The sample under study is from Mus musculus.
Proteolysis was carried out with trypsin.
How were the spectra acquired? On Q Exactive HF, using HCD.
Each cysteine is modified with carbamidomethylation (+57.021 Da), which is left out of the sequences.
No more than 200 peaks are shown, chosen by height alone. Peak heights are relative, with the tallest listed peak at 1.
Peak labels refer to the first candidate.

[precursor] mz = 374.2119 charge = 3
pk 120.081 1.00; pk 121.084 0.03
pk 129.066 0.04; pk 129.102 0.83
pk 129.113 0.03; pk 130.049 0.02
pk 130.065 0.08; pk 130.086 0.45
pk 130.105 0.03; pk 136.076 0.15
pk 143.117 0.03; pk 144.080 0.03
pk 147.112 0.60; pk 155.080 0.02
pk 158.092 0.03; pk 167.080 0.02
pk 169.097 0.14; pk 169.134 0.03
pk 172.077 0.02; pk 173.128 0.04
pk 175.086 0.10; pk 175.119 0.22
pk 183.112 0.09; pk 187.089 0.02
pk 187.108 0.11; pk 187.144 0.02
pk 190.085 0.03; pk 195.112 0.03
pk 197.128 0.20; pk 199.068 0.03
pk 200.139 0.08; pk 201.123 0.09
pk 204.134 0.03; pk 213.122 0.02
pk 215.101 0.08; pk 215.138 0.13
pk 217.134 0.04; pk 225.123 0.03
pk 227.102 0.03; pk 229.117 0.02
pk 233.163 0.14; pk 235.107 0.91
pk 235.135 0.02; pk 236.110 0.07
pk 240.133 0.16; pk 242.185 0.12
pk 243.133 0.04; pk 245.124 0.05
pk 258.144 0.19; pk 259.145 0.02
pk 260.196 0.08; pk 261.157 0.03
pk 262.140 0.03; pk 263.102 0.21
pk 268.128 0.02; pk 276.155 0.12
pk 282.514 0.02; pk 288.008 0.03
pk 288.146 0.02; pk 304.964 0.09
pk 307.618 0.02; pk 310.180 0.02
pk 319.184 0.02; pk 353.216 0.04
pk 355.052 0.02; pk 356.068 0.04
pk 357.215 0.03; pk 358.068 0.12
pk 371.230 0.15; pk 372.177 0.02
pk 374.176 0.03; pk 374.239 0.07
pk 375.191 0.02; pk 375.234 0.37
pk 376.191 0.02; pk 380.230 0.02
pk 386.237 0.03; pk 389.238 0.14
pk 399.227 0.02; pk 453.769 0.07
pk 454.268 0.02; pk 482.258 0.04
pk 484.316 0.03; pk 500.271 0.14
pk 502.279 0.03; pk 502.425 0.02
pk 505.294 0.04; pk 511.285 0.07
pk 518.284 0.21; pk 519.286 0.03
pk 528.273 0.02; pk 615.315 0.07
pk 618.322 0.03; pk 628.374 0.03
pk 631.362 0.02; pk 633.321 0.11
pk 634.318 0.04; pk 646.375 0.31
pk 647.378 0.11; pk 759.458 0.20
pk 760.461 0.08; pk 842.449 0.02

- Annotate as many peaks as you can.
  147.112 = y1; 276.155 = y2; 389.238 = y3; 518.284 = y4; 646.375 = y5; 759.458 = y6; 380.230 = y6^2; 453.769 = y7^2; 511.285 = y8^2; 215.101 = b2; 129.102 = y1-H2O; 130.086 = y1-NH3; 258.144 = y2-H2O; 371.230 = y3-H2O; 500.271 = y4-H2O; 628.374 = y5-H2O; 502.279 = y8-H2O^2; 187.108 = a2; 215.138 = internal-EI-CO; 225.123 = internal-EI-H2O; 233.163 = internal-FL-CO; 235.107 = internal-DF-CO; 242.185 = internal-LK; 243.133 = internal-EI; 261.157 = internal-FL; 263.102 = internal-DF; 372.177 = internal-EIE; 120.081 = imm. F; 121.084 = imm. F isotope; 236.110 = internal-DF-CO isotope; 259.145 = y2-H2O isotope; 454.268 = y7^2 isotope; 519.286 = y4 isotope; 647.378 = y5 isotope; 760.461 = y6 isotope

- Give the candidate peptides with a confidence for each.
  VDFLKEIEK
Chance of being right: 0.99